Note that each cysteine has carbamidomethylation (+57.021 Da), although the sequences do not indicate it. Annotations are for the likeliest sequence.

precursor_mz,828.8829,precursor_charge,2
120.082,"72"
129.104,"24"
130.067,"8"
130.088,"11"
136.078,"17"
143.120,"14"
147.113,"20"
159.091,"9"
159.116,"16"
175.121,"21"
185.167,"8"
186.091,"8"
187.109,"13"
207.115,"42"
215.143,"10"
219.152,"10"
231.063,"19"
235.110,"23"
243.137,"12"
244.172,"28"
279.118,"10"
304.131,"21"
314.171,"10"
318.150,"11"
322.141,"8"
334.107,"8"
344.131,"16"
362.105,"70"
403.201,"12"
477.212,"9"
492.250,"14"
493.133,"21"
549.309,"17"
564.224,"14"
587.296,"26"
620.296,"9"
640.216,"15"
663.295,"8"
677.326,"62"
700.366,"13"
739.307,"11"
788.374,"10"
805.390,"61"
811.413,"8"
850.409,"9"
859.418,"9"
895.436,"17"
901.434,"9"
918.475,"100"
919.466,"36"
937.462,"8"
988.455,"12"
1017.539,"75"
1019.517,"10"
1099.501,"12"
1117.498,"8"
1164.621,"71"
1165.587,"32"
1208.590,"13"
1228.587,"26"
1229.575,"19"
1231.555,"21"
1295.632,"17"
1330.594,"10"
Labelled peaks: {"175.12": "y1 +R", "492.25": "y3 +WM", "620.30": "y4 +Q", "677.33": "y5 +G", "805.39": "y6 +Q", "403.20": "y6(2+)", "918.48": "y7 +L", "1017.54": "y8 +V", "1164.62": "y9 +F", "1295.63": "y10 +M", "231.06": "b2 +DD", "362.11": "b3 +M", "640.22": "b5 +MF", "788.37": "y6-NH3", "901.43": "y7-NH3", "334.11": "a3", "186.09": "int(QG)", "279.12": "int(MF)", "120.08": "immonium F", "159.09": "immonium W"}
Top hit: DDMMFVLQGQWMR (prob. 0.99)
Elemental formula: C72H109N19O20S3 | Calculated monoisotopic mass: 1655.7258 Da | Precursor mass error: +15.3 ppm | Source protein: Cytochrome b-c1 complex subunit 1, mitochondrial (UQCRC1, P31930) | Location: 366-378 | Species: Homo sapiens | Precursor neutral mass: 1655.751 Da | Residues the ladder does not order: W11-M12

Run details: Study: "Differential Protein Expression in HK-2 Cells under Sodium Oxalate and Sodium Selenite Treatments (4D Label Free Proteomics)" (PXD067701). The sample under study is from Homo sapiens. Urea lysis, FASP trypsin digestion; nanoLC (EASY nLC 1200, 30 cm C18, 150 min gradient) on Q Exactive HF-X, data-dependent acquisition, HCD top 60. Conditions of this sample: strain: HK-2; material: cells. The digest was prepared with trypsin. The fragmentation method was HCD.